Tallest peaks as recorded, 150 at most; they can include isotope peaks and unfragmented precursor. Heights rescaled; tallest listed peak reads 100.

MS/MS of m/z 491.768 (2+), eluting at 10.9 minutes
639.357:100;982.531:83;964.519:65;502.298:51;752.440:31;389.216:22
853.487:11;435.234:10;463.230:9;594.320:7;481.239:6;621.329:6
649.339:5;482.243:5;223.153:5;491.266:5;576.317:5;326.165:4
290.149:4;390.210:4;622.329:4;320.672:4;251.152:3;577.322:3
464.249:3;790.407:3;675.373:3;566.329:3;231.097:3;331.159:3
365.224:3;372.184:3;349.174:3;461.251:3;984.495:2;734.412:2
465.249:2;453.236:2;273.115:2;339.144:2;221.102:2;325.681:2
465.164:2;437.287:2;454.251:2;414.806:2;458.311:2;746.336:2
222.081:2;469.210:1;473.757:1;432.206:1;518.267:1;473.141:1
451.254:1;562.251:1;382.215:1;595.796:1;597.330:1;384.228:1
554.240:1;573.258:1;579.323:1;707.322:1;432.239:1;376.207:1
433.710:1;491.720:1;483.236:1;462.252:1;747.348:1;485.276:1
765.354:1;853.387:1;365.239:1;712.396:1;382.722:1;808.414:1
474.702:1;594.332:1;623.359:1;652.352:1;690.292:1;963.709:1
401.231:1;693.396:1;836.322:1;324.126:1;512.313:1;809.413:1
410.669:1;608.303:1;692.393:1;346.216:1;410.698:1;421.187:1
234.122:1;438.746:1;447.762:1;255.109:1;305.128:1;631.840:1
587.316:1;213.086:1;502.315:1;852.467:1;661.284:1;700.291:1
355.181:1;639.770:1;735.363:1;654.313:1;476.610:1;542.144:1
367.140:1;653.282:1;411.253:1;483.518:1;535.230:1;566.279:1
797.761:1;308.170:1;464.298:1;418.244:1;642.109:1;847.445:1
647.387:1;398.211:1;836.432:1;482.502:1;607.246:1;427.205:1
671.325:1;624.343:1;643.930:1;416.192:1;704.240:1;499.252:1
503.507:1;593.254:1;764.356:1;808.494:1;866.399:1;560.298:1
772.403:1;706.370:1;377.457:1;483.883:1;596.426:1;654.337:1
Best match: ETLHIVDR
Match confidence: high, 99%
Chemical formula: C42H71N13O14
Theoretical neutral mass: 981.5243 Da
Intensity explained: 59%
Backbone bonds with an ion: 7 of 7
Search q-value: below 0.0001
Protein match: ABC transporter related (Amuc_0679, B2UPY1)
Neutral mass: 981.521 Da
Residues whose order the peaks leave open: none
Fragment ions: 213.086 -> b2-H2O | 223.153 -> internal-LH-CO | 231.097 -> b2 | 251.152 -> internal-LH | 372.184 -> y3-NH3 | 389.216 -> y3 | 418.244 -> y7-H2O^2+ | 463.230 -> b4-H2O | 481.239 -> b4 | 485.276 -> y4-NH3 | 502.298 -> y4 | 566.329 -> a5 | 576.317 -> b5-H2O | 577.322 -> b5-H2O iso1 | 594.320 -> b5 | 639.357 -> y5 | 693.396 -> b6 | 752.440 -> y6 | 790.407 -> b7-H2O | 808.414 -> b7 | 809.413 -> b7 iso1 | 853.487 -> y7 | 982.531 -> prec

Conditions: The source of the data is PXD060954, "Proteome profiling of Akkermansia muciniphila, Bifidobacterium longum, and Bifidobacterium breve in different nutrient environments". The biological source of the sample is Akkermansia muciniphila ATCC BAA-835. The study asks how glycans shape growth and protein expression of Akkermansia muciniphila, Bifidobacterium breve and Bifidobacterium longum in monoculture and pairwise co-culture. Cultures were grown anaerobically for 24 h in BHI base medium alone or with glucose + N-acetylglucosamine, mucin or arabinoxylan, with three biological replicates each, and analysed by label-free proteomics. Sample details: strain: ATCC BAA-835; treatment: monoculture; medium: BHI base medium; material: cell pellet; time: 24 h. Protease: trypsin. Spectra were acquired on timsTOF Pro.